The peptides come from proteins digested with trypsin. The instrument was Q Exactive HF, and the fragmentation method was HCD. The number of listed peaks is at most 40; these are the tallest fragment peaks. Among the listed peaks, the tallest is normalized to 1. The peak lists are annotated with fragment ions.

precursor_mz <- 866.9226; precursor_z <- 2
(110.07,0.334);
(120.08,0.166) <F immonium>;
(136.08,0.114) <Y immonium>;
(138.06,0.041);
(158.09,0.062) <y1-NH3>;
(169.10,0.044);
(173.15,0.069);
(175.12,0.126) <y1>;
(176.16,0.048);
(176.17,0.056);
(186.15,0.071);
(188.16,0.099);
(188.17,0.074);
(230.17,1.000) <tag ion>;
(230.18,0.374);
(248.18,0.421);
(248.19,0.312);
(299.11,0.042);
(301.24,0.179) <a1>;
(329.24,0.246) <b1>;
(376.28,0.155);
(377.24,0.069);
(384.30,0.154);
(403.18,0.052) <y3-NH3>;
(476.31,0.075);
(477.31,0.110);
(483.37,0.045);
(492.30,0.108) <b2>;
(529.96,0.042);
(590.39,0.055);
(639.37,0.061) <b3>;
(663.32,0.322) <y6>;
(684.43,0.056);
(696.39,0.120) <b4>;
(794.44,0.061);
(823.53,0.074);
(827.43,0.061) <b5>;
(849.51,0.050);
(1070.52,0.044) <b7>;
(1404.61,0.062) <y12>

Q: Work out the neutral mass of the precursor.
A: Neutral mass = 2 × (m/z − 1.00728) = 1731.831 Da.

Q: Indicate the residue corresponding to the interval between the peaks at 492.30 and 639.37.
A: Gap of 147.07 observed, consistent with residue mass 147.07 for phenylalanine (F).

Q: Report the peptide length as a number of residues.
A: It contains 13 residues.

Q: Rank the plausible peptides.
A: (+229.16)-VYFGMQDGSVNMR
Confidence in the match: secure

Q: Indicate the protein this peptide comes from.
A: Ribose-5-phosphate isomerase (RPIA, P49247), residues 294 to 306.

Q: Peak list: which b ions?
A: b1, b2, b3, b4, b5 and b7.

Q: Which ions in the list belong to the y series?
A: y1, y6 and y12.

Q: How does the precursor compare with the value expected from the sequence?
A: The calculated m/z is 866.9211, so the error is +1.8 ppm.